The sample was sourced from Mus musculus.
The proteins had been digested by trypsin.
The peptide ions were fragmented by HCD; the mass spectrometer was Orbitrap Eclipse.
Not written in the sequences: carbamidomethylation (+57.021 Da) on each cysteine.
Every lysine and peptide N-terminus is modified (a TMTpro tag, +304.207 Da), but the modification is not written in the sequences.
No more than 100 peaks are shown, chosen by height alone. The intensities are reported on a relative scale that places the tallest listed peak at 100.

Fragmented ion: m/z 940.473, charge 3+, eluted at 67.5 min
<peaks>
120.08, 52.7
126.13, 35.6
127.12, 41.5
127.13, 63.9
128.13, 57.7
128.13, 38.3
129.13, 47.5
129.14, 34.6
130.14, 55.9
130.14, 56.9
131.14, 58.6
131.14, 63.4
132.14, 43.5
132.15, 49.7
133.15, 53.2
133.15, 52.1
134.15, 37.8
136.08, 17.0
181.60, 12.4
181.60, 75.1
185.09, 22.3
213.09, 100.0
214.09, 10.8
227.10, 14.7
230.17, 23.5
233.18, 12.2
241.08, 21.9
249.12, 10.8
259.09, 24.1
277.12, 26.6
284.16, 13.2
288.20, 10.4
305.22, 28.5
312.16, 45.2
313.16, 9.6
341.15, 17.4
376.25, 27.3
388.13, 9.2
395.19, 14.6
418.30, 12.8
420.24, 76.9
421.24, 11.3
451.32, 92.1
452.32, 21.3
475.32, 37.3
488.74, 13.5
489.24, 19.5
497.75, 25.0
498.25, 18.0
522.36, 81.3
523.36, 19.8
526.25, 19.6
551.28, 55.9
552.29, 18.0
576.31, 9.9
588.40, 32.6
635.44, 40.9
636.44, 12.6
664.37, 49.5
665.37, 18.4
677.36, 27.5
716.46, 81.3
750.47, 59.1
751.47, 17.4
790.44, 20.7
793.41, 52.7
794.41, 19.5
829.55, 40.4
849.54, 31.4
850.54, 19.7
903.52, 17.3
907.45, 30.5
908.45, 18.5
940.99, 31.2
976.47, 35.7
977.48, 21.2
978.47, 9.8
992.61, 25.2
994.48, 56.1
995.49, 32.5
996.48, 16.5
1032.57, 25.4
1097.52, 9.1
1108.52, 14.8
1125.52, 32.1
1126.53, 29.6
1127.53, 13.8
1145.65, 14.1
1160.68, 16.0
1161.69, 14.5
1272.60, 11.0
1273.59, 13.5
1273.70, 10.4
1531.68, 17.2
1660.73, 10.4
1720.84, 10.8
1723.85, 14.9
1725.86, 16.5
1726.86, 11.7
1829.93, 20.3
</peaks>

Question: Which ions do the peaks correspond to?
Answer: immonium F at 120.08, reporter at 126.13, reporter at 127.12, reporter at 127.13, reporter at 128.13, reporter at 128.13, reporter at 129.13, reporter at 129.14, reporter at 130.14, reporter at 130.14, reporter at 131.14, reporter at 131.14, reporter at 132.14, reporter at 132.15, reporter at 133.15, reporter at 133.15, reporter at 134.15, tag ion at 305.22, int PDV at 312.16, int PDV isotope at 313.16, int EEE at 388.13, b1 at 420.24, b1 isotope at 421.24, y1 at 451.32, y1 isotope at 452.32, y2 at 522.36, y2 isotope at 523.36, int PDVVD at 526.25, b2 at 551.28, b2 isotope at 552.29, y3 at 635.44, y3 isotope at 636.44, b3 at 664.37, b3 isotope at 665.37, y4 at 750.47, y4 isotope at 751.47, b4 at 793.41, b4 isotope at 794.41, y5 at 849.54, y5 isotope at 850.54, b5 at 907.45, b5 isotope at 908.45, b6-H2O at 976.47, b6-H2O isotope at 977.48, b6 at 994.48, b6 isotope at 995.49, b6 2nd isotope at 996.48, a7 at 1097.52, b7 at 1125.52, b7 isotope at 1126.53, b7 2nd isotope at 1127.53, y8 at 1160.68, y8 isotope at 1161.69, b8 at 1272.60, b8 isotope at 1273.59

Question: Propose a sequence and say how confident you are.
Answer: {"N[Deamidated]MIENSMFEEEPDVVDLAK": "98%"}

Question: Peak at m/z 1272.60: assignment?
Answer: That peak, m/z 1272.60, is b8: the first 8 residues (NMIENSMF), charge 1+.

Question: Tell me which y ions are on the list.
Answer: y1, y2, y3, y4, y5 and y8.

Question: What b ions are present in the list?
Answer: b1, b2, b3, b4, b5, b6, b7 and b8.